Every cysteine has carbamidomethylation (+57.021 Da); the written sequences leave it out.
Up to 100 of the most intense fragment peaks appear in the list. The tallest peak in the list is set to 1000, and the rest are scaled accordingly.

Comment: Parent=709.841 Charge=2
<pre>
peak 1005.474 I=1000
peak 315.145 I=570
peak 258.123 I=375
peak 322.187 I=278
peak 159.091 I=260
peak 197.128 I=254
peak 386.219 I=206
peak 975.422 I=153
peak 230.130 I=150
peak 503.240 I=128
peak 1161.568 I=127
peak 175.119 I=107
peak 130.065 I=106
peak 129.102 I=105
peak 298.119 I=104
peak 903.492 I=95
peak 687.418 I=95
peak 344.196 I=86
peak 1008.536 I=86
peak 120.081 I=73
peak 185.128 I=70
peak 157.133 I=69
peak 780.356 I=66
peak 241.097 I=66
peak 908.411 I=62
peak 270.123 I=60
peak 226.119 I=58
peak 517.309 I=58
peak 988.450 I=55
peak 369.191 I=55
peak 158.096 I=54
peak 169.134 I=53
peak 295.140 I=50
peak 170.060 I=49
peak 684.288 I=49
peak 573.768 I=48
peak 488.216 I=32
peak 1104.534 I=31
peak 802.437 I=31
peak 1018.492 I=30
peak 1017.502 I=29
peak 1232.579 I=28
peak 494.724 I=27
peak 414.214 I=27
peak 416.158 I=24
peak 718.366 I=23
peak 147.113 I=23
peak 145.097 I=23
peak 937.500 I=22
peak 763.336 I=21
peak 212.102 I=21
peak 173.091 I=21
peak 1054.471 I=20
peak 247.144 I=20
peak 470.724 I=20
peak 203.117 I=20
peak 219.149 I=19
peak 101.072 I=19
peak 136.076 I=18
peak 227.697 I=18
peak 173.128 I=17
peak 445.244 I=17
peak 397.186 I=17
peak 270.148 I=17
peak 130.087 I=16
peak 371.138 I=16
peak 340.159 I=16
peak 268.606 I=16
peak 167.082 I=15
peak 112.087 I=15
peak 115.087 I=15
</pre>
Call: WAGVPQNTQDFR
Probability correct: 0.90
Modified residues: none; Formula: C63H91N19O19; Organism: Myxococcus xanthus; Observed mass: 1417.667 Da; Residues whose order the peaks leave open: W1-A2, N7-D10
Fragment ions: Q immonium = 101.07, R-NH3 immonium = 112.09, F immonium = 120.08, W immonium = 159.09, int(VP-CO) = 169.13, y1 = 175.12, int(VP) = 197.13, int(PQ) = 226.12, a2 = 230.13, b2 = 258.12, b3 = 315.15, y2 = 322.19, int(PQN) = 340.16, a4 = 386.22, b4 = 414.21, y8-NH3++ = 494.72, y8++ = 503.24, y6-NH3 = 763.34, y6 = 780.36, y7 = 908.41, y8-NH3 = 988.45, y8 = 1005.47, y9 = 1104.53, y10 = 1161.57

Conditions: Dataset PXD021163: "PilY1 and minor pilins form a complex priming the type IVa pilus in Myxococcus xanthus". In terms of species, the sample is from Myxococcus xanthus DK 1622. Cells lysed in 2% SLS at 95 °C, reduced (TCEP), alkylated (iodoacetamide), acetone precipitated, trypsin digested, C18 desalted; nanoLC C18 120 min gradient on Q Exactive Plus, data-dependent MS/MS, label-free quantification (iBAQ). Conditions of this sample: strain: DK1622 derivative. The digestion used trypsin.